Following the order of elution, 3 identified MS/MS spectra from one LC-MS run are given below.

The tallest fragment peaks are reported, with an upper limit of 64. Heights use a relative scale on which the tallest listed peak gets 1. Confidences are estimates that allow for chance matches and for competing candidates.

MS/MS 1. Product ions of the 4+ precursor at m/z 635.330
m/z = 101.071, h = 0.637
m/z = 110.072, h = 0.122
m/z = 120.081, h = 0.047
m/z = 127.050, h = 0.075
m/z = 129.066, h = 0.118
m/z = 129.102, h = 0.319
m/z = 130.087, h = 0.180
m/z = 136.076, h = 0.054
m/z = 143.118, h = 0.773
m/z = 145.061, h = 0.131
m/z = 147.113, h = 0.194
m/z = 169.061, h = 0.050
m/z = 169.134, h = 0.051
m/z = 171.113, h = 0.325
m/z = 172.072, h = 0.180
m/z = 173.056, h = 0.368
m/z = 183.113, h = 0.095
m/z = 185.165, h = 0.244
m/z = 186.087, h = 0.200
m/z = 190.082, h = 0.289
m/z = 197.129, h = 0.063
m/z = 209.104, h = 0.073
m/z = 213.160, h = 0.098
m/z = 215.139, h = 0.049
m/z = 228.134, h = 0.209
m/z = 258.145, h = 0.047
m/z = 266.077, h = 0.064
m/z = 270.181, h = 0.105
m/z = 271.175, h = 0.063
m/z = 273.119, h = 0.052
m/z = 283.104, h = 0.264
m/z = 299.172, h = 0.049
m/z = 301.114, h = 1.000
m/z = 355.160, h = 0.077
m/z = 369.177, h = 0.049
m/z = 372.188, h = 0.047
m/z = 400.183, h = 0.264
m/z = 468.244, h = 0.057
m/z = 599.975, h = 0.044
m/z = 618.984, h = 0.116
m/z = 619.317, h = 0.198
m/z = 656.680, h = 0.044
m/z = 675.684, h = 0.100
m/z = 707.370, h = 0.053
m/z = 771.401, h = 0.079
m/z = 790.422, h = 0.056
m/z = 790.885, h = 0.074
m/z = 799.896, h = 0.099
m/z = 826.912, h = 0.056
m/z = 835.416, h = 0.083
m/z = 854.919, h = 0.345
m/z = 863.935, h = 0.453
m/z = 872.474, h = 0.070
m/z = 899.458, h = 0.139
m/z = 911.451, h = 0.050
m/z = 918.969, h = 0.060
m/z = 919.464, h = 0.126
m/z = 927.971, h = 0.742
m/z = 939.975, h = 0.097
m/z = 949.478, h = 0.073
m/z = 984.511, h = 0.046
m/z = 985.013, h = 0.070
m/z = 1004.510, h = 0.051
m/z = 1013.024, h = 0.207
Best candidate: DGQVIGIGAGQQSRIHC(+57.02)TRLAGDK isolated at M+1 (0.99)
Mods: carbamidomethylation on C17
Order not fixed by the main ion series: D1-G2, G10-Q11, S13-T18, R19-D23
Ion assignments:
m/z = 101.071, h = 0.637, label = Imm-Q
m/z = 110.072, h = 0.122, label = Imm-H
m/z = 120.081, h = 0.047, label = unknown
m/z = 127.050, h = 0.075, label = unknown
m/z = 129.066, h = 0.118, label = int. GA
m/z = 129.102, h = 0.319, label = y1-H2O
m/z = 130.087, h = 0.180, label = y1-NH3
m/z = 136.076, h = 0.054, label = unknown
m/z = 143.118, h = 0.773, label = int. IG-CO
m/z = 145.061, h = 0.131, label = a2
m/z = 147.113, h = 0.194, label = y1
m/z = 169.061, h = 0.050, label = unknown
m/z = 169.134, h = 0.051, label = unknown
m/z = 171.113, h = 0.325, label = int. IG
m/z = 172.072, h = 0.180, label = unknown
m/z = 173.056, h = 0.368, label = b2
m/z = 183.113, h = 0.095, label = unknown
m/z = 185.165, h = 0.244, label = int. VI-CO
m/z = 186.087, h = 0.200, label = int. GQ
m/z = 190.082, h = 0.289, label = unknown
m/z = 197.129, h = 0.063, label = unknown
m/z = 209.104, h = 0.073, label = unknown
m/z = 213.160, h = 0.098, label = int. VI
m/z = 215.139, h = 0.049, label = unknown
m/z = 228.134, h = 0.209, label = int. QV
m/z = 258.145, h = 0.047, label = unknown
m/z = 266.077, h = 0.064, label = unknown
m/z = 270.181, h = 0.105, label = int. VIG
m/z = 271.175, h = 0.063, label = unknown
m/z = 273.119, h = 0.052, label = a3
m/z = 283.104, h = 0.264, label = b3-H2O
m/z = 299.172, h = 0.049, label = int. GIGA
m/z = 301.114, h = 1.000, label = b3
m/z = 355.160, h = 0.077, label = unknown
m/z = 369.177, h = 0.049, label = unknown
m/z = 372.188, h = 0.047, label = y4-H2O
m/z = 400.183, h = 0.264, label = b4
m/z = 468.244, h = 0.057, label = unknown
m/z = 599.975, h = 0.044, label = y16³⁺
m/z = 618.984, h = 0.116, label = y17³⁺
m/z = 619.317, h = 0.198, label = y17³⁺ 13C
m/z = 656.680, h = 0.044, label = y18³⁺
m/z = 675.684, h = 0.100, label = y19³⁺
m/z = 707.370, h = 0.053, label = y12²⁺
m/z = 771.401, h = 0.079, label = y13²⁺
m/z = 790.422, h = 0.056, label = unknown
m/z = 790.885, h = 0.074, label = unknown
m/z = 799.896, h = 0.099, label = unknown
m/z = 826.912, h = 0.056, label = y14-NH3²⁺
m/z = 835.416, h = 0.083, label = unknown
m/z = 854.919, h = 0.345, label = unknown
m/z = 863.935, h = 0.453, label = y15²⁺
m/z = 872.474, h = 0.070, label = unknown
m/z = 899.458, h = 0.139, label = y16²⁺
m/z = 911.451, h = 0.050, label = unknown
m/z = 918.969, h = 0.060, label = y17-H2O²⁺
m/z = 919.464, h = 0.126, label = y17-NH3²⁺
m/z = 927.971, h = 0.742, label = y17²⁺
m/z = 939.975, h = 0.097, label = b18²⁺
m/z = 949.478, h = 0.073, label = unknown
m/z = 984.511, h = 0.046, label = y18²⁺
m/z = 985.013, h = 0.070, label = y18²⁺ 13C
m/z = 1004.510, h = 0.051, label = y19-NH3²⁺
m/z = 1013.024, h = 0.207, label = y19²⁺

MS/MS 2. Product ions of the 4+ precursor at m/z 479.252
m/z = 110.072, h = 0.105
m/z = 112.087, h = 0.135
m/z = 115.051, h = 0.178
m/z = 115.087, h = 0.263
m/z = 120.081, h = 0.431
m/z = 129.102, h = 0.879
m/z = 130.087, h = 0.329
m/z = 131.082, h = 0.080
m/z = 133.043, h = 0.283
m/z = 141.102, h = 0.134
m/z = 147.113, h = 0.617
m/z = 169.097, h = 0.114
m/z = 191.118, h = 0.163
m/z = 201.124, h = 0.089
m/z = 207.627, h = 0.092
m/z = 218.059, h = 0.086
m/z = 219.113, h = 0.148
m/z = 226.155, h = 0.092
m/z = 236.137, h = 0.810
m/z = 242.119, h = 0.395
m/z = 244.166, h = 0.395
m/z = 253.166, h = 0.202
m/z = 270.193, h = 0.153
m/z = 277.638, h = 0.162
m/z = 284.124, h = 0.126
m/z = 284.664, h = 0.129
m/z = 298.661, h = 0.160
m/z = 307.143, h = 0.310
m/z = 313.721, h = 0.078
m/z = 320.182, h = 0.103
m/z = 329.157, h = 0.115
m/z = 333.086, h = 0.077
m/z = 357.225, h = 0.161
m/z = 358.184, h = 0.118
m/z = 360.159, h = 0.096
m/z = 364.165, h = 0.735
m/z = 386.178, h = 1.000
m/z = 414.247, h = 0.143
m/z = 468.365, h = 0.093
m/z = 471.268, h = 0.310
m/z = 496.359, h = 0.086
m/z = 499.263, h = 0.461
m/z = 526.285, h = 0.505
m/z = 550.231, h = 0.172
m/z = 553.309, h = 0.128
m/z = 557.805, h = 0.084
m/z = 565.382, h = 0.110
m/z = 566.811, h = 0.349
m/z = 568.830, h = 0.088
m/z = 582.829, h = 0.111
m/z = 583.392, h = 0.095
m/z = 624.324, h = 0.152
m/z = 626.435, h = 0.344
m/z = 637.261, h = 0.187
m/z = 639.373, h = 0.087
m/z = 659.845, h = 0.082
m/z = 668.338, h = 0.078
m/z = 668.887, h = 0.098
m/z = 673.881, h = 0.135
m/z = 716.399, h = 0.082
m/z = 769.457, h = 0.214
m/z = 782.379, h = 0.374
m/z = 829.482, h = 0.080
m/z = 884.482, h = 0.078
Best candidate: GGDRIPADLRIISAN(+0.98)GC(+57.02)K (0.98)
Mods: deamidation on N15 and carbamidomethylation on C17
Order not fixed by the main ion series: D3-R4, L9-R10, A14-N15
Ion assignments:
m/z = 110.072, h = 0.105, label = unknown
m/z = 112.087, h = 0.135, label = Imm-R-NH3
m/z = 115.051, h = 0.178, label = b2
m/z = 115.087, h = 0.263, label = unknown
m/z = 120.081, h = 0.431, label = unknown
m/z = 129.102, h = 0.879, label = y1-H2O
m/z = 130.087, h = 0.329, label = y1-NH3
m/z = 131.082, h = 0.080, label = unknown
m/z = 133.043, h = 0.283, label = Imm-C(cam)
m/z = 141.102, h = 0.134, label = int. PA-CO
m/z = 147.113, h = 0.617, label = y1
m/z = 169.097, h = 0.114, label = int. PA
m/z = 191.118, h = 0.163, label = unknown
m/z = 201.124, h = 0.089, label = int. IS
m/z = 207.627, h = 0.092, label = unknown
m/z = 218.059, h = 0.086, label = int. GC(+57.02)
m/z = 219.113, h = 0.148, label = unknown
m/z = 226.155, h = 0.092, label = unknown
m/z = 236.137, h = 0.810, label = unknown
m/z = 242.119, h = 0.395, label = unknown
m/z = 244.166, h = 0.395, label = unknown
m/z = 253.166, h = 0.202, label = unknown
m/z = 270.193, h = 0.153, label = int. RI
m/z = 277.638, h = 0.162, label = unknown
m/z = 284.124, h = 0.126, label = int. PAD
m/z = 284.664, h = 0.129, label = unknown
m/z = 298.661, h = 0.160, label = b6²⁺
m/z = 307.143, h = 0.310, label = y2
m/z = 313.721, h = 0.078, label = unknown
m/z = 320.182, h = 0.103, label = unknown
m/z = 329.157, h = 0.115, label = int. GDR
m/z = 333.086, h = 0.077, label = int. N(+0.98)GC(+57.02)
m/z = 357.225, h = 0.161, label = unknown
m/z = 358.184, h = 0.118, label = a4
m/z = 360.159, h = 0.096, label = unknown
m/z = 364.165, h = 0.735, label = y3
m/z = 386.178, h = 1.000, label = b4
m/z = 414.247, h = 0.143, label = unknown
m/z = 468.365, h = 0.093, label = unknown
m/z = 471.268, h = 0.310, label = a5
m/z = 496.359, h = 0.086, label = int. LRII
m/z = 499.263, h = 0.461, label = b5
m/z = 526.285, h = 0.505, label = b10²⁺
m/z = 550.231, h = 0.172, label = y5
m/z = 553.309, h = 0.128, label = int. PADLR
m/z = 557.805, h = 0.084, label = y10-H2O²⁺
m/z = 565.382, h = 0.110, label = unknown
m/z = 566.811, h = 0.349, label = y10²⁺
m/z = 568.830, h = 0.088, label = unknown
m/z = 582.829, h = 0.111, label = b11²⁺
m/z = 583.392, h = 0.095, label = unknown
m/z = 624.324, h = 0.152, label = y11²⁺
m/z = 626.435, h = 0.344, label = unknown
m/z = 637.261, h = 0.187, label = y6
m/z = 639.373, h = 0.087, label = b12²⁺
m/z = 659.845, h = 0.082, label = y12²⁺
m/z = 668.338, h = 0.078, label = unknown
m/z = 668.887, h = 0.098, label = unknown
m/z = 673.881, h = 0.135, label = b13-H2O²⁺
m/z = 716.399, h = 0.082, label = unknown
m/z = 769.457, h = 0.214, label = unknown
m/z = 782.379, h = 0.374, label = b8
m/z = 829.482, h = 0.080, label = unknown
m/z = 884.482, h = 0.078, label = unknown

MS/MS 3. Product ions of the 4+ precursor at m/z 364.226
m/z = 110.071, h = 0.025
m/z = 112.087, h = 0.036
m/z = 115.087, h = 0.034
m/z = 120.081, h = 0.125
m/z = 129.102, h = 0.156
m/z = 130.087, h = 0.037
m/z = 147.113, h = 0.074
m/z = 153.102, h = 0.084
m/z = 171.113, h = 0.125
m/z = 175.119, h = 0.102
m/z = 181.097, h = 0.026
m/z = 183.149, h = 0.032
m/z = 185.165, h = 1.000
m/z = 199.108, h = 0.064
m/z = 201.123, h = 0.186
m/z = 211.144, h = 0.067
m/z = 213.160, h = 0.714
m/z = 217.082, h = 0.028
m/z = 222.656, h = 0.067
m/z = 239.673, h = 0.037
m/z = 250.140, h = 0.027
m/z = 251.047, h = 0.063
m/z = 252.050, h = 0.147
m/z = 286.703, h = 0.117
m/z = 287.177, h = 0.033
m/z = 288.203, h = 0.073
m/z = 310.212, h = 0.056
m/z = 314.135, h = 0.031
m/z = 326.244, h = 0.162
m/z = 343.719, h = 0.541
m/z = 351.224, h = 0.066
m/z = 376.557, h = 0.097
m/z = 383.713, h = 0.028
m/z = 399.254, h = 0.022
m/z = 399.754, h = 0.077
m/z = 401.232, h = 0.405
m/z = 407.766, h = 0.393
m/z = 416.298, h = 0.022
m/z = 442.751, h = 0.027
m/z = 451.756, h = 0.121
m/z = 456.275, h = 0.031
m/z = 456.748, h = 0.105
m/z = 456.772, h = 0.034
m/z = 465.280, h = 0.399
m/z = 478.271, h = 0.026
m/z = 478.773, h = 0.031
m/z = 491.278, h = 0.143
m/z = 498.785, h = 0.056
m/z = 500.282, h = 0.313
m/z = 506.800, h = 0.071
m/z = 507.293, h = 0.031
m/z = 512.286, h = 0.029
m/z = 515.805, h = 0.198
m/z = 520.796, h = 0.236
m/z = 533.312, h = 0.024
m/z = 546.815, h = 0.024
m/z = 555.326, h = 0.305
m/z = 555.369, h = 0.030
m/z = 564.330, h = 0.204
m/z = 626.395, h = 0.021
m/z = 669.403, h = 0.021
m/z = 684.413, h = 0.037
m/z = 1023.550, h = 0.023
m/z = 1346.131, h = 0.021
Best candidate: IVIPTDLERLRK isolated at M+1 (0.90)
Mods: none
Order not fixed by the main ion series: I1-V2, L10-R11
Ion assignments:
m/z = 110.071, h = 0.025, label = unknown
m/z = 112.087, h = 0.036, label = Imm-R-NH3
m/z = 115.087, h = 0.034, label = unknown
m/z = 120.081, h = 0.125, label = unknown
m/z = 129.102, h = 0.156, label = y1-H2O
m/z = 130.087, h = 0.037, label = y1-NH3
m/z = 147.113, h = 0.074, label = y1
m/z = 153.102, h = 0.084, label = unknown
m/z = 171.113, h = 0.125, label = int. PT-CO
m/z = 175.119, h = 0.102, label = unknown
m/z = 181.097, h = 0.026, label = int. PT-H2O
m/z = 183.149, h = 0.032, label = int. IP-CO
m/z = 185.165, h = 1.000, label = a2
m/z = 199.108, h = 0.064, label = int. PT
m/z = 201.123, h = 0.186, label = unknown
m/z = 211.144, h = 0.067, label = int. IP
m/z = 213.160, h = 0.714, label = b2
m/z = 217.082, h = 0.028, label = int. TD
m/z = 222.656, h = 0.067, label = unknown
m/z = 239.673, h = 0.037, label = unknown
m/z = 250.140, h = 0.027, label = unknown
m/z = 251.047, h = 0.063, label = unknown
m/z = 252.050, h = 0.147, label = unknown
m/z = 286.703, h = 0.117, label = y4²⁺
m/z = 287.177, h = 0.033, label = unknown
m/z = 288.203, h = 0.073, label = unknown
m/z = 310.212, h = 0.056, label = int. VIP
m/z = 314.135, h = 0.031, label = int. PTD
m/z = 326.244, h = 0.162, label = b3
m/z = 343.719, h = 0.541, label = unknown
m/z = 351.224, h = 0.066, label = y5²⁺
m/z = 376.557, h = 0.097, label = y9³⁺
m/z = 383.713, h = 0.028, label = unknown
m/z = 399.254, h = 0.022, label = y6-NH3²⁺
m/z = 399.754, h = 0.077, label = y6-NH3²⁺ 13C
m/z = 401.232, h = 0.405, label = unknown
m/z = 407.766, h = 0.393, label = y6²⁺
m/z = 416.298, h = 0.022, label = y3
m/z = 442.751, h = 0.027, label = unknown
m/z = 451.756, h = 0.121, label = unknown
m/z = 456.275, h = 0.031, label = y7-H2O²⁺
m/z = 456.748, h = 0.105, label = unknown
m/z = 456.772, h = 0.034, label = y7-H2O²⁺ 13C
m/z = 465.280, h = 0.399, label = y7²⁺
m/z = 478.271, h = 0.026, label = unknown
m/z = 478.773, h = 0.031, label = unknown
m/z = 491.278, h = 0.143, label = unknown
m/z = 498.785, h = 0.056, label = unknown
m/z = 500.282, h = 0.313, label = unknown
m/z = 506.800, h = 0.071, label = y8-H2O²⁺
m/z = 507.293, h = 0.031, label = y8-NH3²⁺
m/z = 512.286, h = 0.029, label = unknown
m/z = 515.805, h = 0.198, label = y8²⁺
m/z = 520.796, h = 0.236, label = unknown
m/z = 533.312, h = 0.024, label = unknown
m/z = 546.815, h = 0.024, label = unknown
m/z = 555.326, h = 0.305, label = y9-H2O²⁺
m/z = 555.369, h = 0.030, label = y4-NH3
m/z = 564.330, h = 0.204, label = y9²⁺
m/z = 626.395, h = 0.021, label = unknown
m/z = 669.403, h = 0.021, label = unknown
m/z = 684.413, h = 0.037, label = y5-NH3
m/z = 1023.550, h = 0.023, label = unknown
m/z = 1346.131, h = 0.021, label = unknown

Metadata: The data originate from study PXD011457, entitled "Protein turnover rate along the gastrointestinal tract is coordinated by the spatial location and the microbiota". The sample comes from Mus musculus. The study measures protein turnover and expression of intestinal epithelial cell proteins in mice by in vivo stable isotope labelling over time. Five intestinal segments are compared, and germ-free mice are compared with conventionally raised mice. Experimental condition: fraction: SAX fraction pH 11. The digestion used trypsin. Fragmentation used: HCD.